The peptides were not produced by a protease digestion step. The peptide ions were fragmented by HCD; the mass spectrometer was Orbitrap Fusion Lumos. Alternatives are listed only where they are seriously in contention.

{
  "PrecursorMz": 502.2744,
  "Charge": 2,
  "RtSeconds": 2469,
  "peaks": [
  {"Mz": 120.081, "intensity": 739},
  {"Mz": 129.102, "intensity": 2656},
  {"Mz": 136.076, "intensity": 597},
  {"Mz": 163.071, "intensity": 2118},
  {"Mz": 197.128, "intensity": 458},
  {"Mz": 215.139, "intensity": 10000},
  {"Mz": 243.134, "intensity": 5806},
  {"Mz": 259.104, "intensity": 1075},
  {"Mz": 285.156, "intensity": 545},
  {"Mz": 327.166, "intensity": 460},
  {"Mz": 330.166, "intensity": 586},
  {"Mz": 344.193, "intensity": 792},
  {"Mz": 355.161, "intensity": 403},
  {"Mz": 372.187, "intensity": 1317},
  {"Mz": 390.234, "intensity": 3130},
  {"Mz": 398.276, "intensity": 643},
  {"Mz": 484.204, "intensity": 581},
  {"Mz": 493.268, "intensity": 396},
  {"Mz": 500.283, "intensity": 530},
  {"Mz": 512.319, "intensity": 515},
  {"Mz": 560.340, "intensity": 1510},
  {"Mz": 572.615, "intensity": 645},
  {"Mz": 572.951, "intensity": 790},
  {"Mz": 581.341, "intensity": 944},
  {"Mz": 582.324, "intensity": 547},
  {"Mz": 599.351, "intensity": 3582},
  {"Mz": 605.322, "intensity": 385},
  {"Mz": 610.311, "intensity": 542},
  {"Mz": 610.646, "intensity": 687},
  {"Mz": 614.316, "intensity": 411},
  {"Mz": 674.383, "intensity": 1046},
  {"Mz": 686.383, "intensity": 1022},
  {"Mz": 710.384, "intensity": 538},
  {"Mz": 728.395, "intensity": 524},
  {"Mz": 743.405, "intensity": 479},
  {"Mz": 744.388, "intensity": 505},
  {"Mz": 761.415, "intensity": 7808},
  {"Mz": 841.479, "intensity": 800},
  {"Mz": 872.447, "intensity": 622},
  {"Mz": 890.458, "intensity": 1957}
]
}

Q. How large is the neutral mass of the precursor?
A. Subtract 1.00728 from the m/z and multiply the result by 2: 1002.534 Da.

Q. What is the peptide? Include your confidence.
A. LESNGIKVSG (99%)

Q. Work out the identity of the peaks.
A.
163.071 y2
390.234 y4
560.340 y6
674.383 y7
761.415 y8
890.458 y9
243.134 b2
330.166 b3
614.316 b6
841.479 b8
743.405 y8-H2O
744.388 y8-NH3
872.447 y9-H2O
484.204 b5-NH3
215.139 a2
493.268 precursor-H2O++
259.104 internal SNG
285.156 internal NGI
372.187 internal SNGI
398.276 internal GIKV